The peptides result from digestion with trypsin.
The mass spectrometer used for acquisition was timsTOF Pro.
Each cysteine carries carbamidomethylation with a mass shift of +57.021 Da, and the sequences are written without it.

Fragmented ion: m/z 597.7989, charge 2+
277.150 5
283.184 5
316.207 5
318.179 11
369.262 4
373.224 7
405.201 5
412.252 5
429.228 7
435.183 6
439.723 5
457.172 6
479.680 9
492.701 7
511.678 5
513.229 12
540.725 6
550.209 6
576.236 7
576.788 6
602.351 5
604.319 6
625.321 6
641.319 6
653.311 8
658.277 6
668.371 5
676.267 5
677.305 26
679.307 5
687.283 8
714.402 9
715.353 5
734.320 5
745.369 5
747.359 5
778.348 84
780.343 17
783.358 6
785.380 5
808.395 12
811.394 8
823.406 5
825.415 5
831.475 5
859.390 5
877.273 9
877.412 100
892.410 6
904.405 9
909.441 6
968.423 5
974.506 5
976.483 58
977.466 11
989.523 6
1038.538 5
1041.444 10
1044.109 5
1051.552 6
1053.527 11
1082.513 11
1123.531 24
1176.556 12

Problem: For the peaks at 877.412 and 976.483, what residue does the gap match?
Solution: Delta = 99.071; match: valine (V) (residue mass 99.068).

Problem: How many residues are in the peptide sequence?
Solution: Residue count: 10.

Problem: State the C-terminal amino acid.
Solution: Arginine, R.

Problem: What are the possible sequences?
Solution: AFVVTDNCIR (firm)

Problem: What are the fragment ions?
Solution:
| m/z | ion |
|---|---|
| 318.179 | b3 |
| 677.305 | y5 |
| 747.359 | b7 |
| 778.348 | y6 |
| 877.412 | y7 |
| 976.483 | y8 |

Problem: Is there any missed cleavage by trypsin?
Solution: None were missed.

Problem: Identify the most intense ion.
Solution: That's y7 at m/z 877.412, in other words the last 7 residues (VTDNCIR), charge 1+.

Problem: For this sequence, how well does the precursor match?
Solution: Theoretical m/z = 597.8004, thus error = -2.5 ppm.